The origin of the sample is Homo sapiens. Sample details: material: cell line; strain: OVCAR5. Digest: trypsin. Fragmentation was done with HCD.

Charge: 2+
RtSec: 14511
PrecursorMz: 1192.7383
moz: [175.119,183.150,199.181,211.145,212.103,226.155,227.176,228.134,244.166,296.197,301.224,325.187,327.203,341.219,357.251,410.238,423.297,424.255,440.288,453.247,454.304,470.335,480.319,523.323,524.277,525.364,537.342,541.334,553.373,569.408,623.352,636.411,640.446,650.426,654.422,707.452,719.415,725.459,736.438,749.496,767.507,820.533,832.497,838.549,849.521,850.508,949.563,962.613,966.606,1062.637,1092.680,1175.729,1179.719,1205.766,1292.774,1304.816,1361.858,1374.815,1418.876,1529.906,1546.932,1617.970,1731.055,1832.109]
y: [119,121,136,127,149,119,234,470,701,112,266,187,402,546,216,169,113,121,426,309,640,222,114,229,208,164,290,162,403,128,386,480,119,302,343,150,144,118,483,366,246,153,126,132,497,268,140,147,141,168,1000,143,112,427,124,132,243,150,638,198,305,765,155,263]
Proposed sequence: [+42.0106]-LLGKVTIAQGGVLPNIQAVLLPK (confidence 0.80); alternatively LLGK[+42.0106]VTIAQGGVLPNIQAVLLPK (confidence 0.20)
Identified fragments (first sequence): y_10 1092.680, y_16 1617.970, y_2 244.166, b_4 454.304, y_14 1418.876, b_6-H2O 636.411, int NI 228.134, y_11 1205.766, b_5 553.373, int GGVL 327.203, int PNIQAV 623.352, b_7-H2O 749.496, b_6 654.422, int PNIQ 453.247, y_15 1546.932, y_18 1832.109, b_7 767.507, y_13 1361.858, int LL 227.176, y_4 470.335, y_3 357.251, y_15-NH3 1529.906, int LPN 325.187, b_11-H2O 1062.637, y_17 1731.055, b_8-H2O 820.533, int PN 212.103, b_9 966.606, b_9-NH3 949.563, int LL-CO 199.181, b_8 838.549, y_12 1304.816, y_5 569.408, int LP 211.145, int VLPN 424.255, int LP-CO 183.150, y_2-H2O 226.155, y_6 640.446, int VLLP 423.297, b_12 1179.719